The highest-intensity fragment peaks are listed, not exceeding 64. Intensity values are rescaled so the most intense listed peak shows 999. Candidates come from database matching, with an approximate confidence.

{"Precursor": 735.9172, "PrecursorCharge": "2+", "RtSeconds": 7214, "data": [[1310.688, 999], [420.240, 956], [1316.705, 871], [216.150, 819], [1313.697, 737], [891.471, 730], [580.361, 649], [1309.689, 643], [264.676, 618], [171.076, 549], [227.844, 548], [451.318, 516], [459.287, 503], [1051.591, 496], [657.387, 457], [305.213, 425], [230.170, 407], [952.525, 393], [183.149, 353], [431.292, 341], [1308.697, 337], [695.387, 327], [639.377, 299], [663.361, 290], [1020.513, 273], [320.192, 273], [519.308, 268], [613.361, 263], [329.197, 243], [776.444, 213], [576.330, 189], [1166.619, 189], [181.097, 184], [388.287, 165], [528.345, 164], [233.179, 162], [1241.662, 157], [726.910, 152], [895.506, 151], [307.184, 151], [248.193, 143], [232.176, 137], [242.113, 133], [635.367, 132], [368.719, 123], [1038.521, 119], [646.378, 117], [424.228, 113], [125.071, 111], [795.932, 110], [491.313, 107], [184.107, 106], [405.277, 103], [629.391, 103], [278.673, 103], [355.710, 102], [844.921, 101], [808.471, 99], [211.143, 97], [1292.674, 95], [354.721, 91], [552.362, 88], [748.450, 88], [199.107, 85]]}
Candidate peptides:
- (tmtpro)-DVGSLDEK(tmtpro) (prob. 99%)
Elemental formula: C51[13C]14H109N11[15N]4O22
Calculated monoisotopic mass: 1469.8223 Da
Precursor error: -1.6 ppm
Explained intensity: 34%
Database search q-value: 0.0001
Protein's organism: Homo sapiens
Precursor neutral mass: 1469.820 Da
Residues whose order the peaks leave open: none
Fragment matches:
420.240	b_1
891.471	b_6
580.361	y_2
451.318	y_1
1051.591	y_7
305.213	cleaved tag
952.525	y_6
695.387	y_3
663.361	b_4
1020.513	b_7
519.308	b_2
776.444	b_5
576.330	b_3
726.910	precursor-H2O²⁺
895.506	y_5
635.367	a_4
491.313	a_2
808.471	y_4
748.450	a_5

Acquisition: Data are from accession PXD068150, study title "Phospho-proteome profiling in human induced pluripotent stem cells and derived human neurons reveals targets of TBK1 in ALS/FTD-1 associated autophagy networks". The sample under study is from Homo sapiens. The sample: method: TMTpro 18-plex, Orbitrap HCD MS2. Protein digestion was performed with trypsin. Which fragmentation method? HCD.